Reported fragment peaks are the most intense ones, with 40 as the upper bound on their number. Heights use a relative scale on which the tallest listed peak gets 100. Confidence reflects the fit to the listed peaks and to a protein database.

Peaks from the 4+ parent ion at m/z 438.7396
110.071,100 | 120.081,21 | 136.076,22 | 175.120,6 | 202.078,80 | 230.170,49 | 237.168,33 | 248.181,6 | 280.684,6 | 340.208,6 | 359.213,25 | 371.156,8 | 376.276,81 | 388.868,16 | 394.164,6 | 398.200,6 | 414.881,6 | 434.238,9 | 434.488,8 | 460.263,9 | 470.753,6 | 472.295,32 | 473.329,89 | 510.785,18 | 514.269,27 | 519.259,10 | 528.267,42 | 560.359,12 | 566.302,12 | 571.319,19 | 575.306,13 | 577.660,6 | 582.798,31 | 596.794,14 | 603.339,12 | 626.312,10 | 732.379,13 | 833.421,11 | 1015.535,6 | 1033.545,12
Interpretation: no reliable match
Neutral mass: 1750.929 Da

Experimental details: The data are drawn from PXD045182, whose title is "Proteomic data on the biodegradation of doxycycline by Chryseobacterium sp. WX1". Sampled organism(s): Chryseobacterium sp. P567. Recorded for this sample: strain: WX1; material: cells; time: 24 h; medium: doxycycline degradation medium. Protein digestion was performed with trypsin. The instrument in this experiment was Orbitrap Exploris 480; ions were fragmented by HCD.